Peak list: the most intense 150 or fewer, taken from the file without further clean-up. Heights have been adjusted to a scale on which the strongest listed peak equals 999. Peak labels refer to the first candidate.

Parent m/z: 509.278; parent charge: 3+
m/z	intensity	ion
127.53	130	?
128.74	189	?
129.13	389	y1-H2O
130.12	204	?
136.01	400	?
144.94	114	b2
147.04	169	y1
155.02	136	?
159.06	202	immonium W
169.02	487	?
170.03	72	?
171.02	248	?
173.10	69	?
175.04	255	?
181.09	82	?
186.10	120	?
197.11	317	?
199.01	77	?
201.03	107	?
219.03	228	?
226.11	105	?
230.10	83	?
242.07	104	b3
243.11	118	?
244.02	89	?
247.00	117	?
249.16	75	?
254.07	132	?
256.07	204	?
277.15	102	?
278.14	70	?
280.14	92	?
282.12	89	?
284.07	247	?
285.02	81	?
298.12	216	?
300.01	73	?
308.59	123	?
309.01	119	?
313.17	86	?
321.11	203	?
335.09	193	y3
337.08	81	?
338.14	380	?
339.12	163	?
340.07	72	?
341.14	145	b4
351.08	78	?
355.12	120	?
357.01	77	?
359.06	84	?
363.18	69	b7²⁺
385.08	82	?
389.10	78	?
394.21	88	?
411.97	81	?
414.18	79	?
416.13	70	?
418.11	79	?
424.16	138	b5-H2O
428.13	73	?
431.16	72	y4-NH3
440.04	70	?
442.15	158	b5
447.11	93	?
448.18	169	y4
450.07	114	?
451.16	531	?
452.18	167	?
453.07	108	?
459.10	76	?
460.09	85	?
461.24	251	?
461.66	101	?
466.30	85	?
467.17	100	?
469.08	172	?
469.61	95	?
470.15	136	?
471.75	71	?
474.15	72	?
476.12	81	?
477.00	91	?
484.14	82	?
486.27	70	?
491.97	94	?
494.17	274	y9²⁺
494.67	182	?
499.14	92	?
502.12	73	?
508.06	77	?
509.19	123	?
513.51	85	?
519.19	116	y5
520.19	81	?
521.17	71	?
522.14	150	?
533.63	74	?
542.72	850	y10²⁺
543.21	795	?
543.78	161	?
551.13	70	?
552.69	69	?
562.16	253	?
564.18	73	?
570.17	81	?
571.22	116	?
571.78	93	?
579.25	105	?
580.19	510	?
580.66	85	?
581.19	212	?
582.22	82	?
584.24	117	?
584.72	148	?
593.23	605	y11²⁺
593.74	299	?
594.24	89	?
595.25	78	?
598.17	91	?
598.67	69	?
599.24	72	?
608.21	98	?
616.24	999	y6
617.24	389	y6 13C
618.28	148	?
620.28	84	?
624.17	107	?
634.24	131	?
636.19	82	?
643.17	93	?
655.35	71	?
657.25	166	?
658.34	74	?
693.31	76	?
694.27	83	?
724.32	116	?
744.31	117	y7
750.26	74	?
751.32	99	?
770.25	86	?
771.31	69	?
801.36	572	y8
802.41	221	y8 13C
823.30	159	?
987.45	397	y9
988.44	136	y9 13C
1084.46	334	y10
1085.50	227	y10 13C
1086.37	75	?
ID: SGPVTPWGKPALGMK, 99%
Chemical formula: C70H112N18O18S
Intensity explained: 30%
Order taken from the database: S1-G2, G13-M14

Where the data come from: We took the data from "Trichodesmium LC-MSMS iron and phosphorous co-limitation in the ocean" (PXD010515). Origin (species): Trichodesmium erythraeum IMS101. Recorded for this sample: strain: IMS101. Peptides were generated by digestion with trypsin. The data come from Orbitrap Fusion. Fragments were measured at unit resolution, so match them within 0.5 m/z.